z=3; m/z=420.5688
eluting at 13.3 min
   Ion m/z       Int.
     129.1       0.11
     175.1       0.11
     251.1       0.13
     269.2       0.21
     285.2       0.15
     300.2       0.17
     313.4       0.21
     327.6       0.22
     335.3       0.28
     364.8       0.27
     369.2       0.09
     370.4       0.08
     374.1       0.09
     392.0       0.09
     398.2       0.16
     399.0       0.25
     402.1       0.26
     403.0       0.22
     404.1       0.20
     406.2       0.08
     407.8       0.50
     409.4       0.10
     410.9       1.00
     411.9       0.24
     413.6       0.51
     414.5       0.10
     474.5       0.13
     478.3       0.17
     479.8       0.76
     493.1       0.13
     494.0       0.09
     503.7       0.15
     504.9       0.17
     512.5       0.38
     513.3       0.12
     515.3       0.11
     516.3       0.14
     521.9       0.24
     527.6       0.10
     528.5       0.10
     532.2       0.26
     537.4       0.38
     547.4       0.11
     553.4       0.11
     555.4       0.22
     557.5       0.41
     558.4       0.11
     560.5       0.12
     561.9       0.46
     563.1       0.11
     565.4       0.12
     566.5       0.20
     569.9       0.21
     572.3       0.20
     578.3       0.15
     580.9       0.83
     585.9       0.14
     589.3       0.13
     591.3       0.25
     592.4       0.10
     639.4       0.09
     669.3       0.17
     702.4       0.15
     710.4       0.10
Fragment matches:
| m/z | ion |
|---|---|
| 532.2 | y5 |
| 669.3 | y6 +H |
| 335.3 | y6(2+) |
| 504.9 | y9(2+) +LLL |
| 561.9 | y10(2+) +N |
| 478.3 | b4 |
| 591.3 | b5 +L |
| 364.8 | b6(2+) +H |
| 493.1 | b8(2+) +QE |
| 521.9 | b9(2+) +G |
| 557.5 | b10(2+) +A |
| 592.4 | b5 M+1 |
Match: HNLLLHQEGAK
Posterior probability: 99%
Formula: C55H90N18O16 | Monoisotopic mass: 1258.6782 Da | Mass error: +5.0 ppm | Bond coverage: 8 of 10 | Taxon: Homo sapiens | Measured neutral mass: 1258.685 Da | Termini: one end was not made by the enzyme | Residues the ladder does not order: Q7-E8

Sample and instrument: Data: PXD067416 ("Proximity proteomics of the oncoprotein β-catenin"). The sample originates from Homo sapiens. The sample: strain: HEK293T; material: cells, streptavidin pull-down of biotinylated proteins; genotype: BioID-CTNNB1 fusion, transient; treatment: biotin; dose: 50 µM biotin; time: 18 h biotin labelling; medium: DMEM with 10% fetal bovine serum. Proteins were proteolysed with trypsin. Tandem mass spectra were obtained on LTQ Orbitrap Velos by means of CID fragmentation. Fragments were measured at unit resolution, so match them within 0.5 m/z.